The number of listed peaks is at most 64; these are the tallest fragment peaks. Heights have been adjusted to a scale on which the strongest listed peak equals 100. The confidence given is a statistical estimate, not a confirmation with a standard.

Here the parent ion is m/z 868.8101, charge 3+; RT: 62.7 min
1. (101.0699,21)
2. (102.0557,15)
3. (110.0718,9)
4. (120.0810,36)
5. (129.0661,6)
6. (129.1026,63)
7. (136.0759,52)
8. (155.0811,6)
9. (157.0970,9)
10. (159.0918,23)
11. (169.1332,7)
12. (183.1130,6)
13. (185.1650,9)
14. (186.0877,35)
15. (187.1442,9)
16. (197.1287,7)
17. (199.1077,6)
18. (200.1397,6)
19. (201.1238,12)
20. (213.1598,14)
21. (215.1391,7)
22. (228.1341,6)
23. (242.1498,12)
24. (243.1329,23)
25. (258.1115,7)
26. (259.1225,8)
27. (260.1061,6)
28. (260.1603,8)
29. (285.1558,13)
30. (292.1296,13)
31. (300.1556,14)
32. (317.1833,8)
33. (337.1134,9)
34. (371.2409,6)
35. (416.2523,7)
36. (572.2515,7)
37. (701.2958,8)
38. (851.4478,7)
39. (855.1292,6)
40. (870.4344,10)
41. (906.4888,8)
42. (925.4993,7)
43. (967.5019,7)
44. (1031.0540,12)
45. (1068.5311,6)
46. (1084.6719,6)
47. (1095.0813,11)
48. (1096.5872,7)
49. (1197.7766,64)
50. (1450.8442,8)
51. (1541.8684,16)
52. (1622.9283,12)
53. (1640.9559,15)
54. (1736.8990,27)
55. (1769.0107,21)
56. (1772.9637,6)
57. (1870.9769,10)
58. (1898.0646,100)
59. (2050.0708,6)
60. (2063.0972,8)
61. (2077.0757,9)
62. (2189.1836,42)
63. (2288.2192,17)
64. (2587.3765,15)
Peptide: VLIKEFRVVLPC[+57.0215]SVQEYQVGQL
ID confidence: 99%
Precursor error: -2.3 ppm
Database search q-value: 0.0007
Protein match: Phosphatidylinositol transfer protein beta isoform (Pitpnb, P53811)
Protein's organism: Mus musculus
Precursor neutral mass: 2603.408 Da
Residues whose order the peaks leave open: V1-L2, I3-V9, P11-S13, Q21-L22
Peak identities:
1. (101.0699,21) <immonium Q>
2. (102.0557,15) <immonium E>
3. (110.0718,9) <unassigned>
4. (120.0810,36) <immonium F>
5. (129.0661,6) <unassigned>
6. (129.1026,63) <VG-CO internal>
7. (136.0759,52) <immonium Y>
8. (155.0811,6) <unassigned>
9. (157.0970,9) <VG internal>
10. (159.0918,23) <unassigned>
11. (169.1332,7) <unassigned>
12. (183.1130,6) <unassigned>
13. (185.1650,9) <a2>
14. (186.0877,35) <GQ internal>
15. (187.1442,9) <unassigned>
16. (197.1287,7) <unassigned>
17. (199.1077,6) <unassigned>
18. (200.1397,6) <VQ-CO internal>
19. (201.1238,12) <unassigned>
20. (213.1598,14) <b2>
21. (215.1391,7) <unassigned>
22. (228.1341,6) <VQ internal>
23. (242.1498,12) <y2-H2O>
24. (243.1329,23) <y2-NH3>
25. (258.1115,7) <unassigned>
26. (259.1225,8) <unassigned>
27. (260.1061,6) <unassigned>
28. (260.1603,8) <y2>
29. (285.1558,13) <QVG internal>
30. (292.1296,13) <YQ internal>
31. (300.1556,14) <y3-NH3>
32. (317.1833,8) <y3>
33. (337.1134,9) <unassigned>
34. (371.2409,6) <unassigned>
35. (416.2523,7) <y4>
36. (572.2515,7) <PC[+57.0215]SVQ internal>
37. (701.2958,8) <PC[+57.0215]SVQE internal>
38. (851.4478,7) <unassigned>
39. (855.1292,6) <unassigned>
40. (870.4344,10) <unassigned>
41. (906.4888,8) <unassigned>
42. (925.4993,7) <unassigned>
43. (967.5019,7) <unassigned>
44. (1031.0540,12) <b17²⁺>
45. (1068.5311,6) <unassigned>
46. (1084.6719,6) <b9>
47. (1095.0813,11) <b18²⁺>
48. (1096.5872,7) <unassigned>
49. (1197.7766,64) <b10>
50. (1450.8442,8) <unassigned>
51. (1541.8684,16) <b13>
52. (1622.9283,12) <b14-H2O>
53. (1640.9559,15) <b14>
54. (1736.8990,27) <unassigned>
55. (1769.0107,21) <b15>
56. (1772.9637,6) <unassigned>
57. (1870.9769,10) <unassigned>
58. (1898.0646,100) <b16>
59. (2050.0708,6) <unassigned>
60. (2063.0972,8) <unassigned>
61. (2077.0757,9) <unassigned>
62. (2189.1836,42) <b18>
63. (2288.2192,17) <b19>
64. (2587.3765,15) <unassigned>

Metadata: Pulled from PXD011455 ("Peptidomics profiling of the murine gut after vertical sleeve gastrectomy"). Sample: Mus musculus. The sample: extract: 80% acetonitrile supernatant, HLB solid phase extraction, reduced and alkylated peptides. Protease: none. The instrument in this experiment was Q Exactive.